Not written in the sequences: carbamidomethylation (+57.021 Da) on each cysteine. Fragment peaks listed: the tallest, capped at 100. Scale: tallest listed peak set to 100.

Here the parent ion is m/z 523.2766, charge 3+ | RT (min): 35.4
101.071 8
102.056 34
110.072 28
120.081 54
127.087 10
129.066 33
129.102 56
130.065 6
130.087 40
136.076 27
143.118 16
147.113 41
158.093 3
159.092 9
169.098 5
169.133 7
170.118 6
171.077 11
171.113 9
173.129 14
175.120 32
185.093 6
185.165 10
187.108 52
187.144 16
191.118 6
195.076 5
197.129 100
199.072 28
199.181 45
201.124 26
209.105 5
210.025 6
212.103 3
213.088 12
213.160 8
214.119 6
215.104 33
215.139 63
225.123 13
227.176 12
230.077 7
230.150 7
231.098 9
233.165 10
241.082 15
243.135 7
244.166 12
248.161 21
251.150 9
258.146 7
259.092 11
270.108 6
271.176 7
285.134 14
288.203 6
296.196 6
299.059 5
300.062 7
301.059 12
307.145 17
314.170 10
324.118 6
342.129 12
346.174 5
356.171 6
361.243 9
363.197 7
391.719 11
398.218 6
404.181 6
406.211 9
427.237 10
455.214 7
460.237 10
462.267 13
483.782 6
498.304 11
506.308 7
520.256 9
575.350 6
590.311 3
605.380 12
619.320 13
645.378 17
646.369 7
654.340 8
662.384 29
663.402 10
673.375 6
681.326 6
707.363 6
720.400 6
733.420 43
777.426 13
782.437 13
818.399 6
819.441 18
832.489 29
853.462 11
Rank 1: Q(deam)IEETLAHFHLTK
Assignment confidence: confident
Not ruled out: -
Modifications: deamidation on Q1 | Chemical formula: C71H110N18O22 | Monoisotopic mass: 1566.8042 Da | Backbone bonds with an ion: 9 of 12 | Source protein: Hexokinase-1 (HK1, P19367) | Location: 469-481 | Measured neutral mass: 1566.808 Da | Residues the ladder does not order: Q1-I2, E3-T5
Fragment annotation:
mz,ion
102.056,a1
110.072,imm. H
120.081,imm. F
129.102,y1-H2O
130.087,y1-NH3
147.113,y1
215.139,a2
225.123,b2-H2O
230.150,y2-H2O
243.135,b2
248.161,y2
356.171,AHF internal
361.243,y3
391.719,y6^2
398.218,FHL internal
427.237,y7^2
483.782,y8^2
498.304,y4
590.311,y10-NH3^2
645.378,y5
654.340,y11-H2O^2
782.437,y6
853.462,y7

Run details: The sample was prepared from Homo sapiens. Enzyme: trypsin. Fragmentation was done with HCD.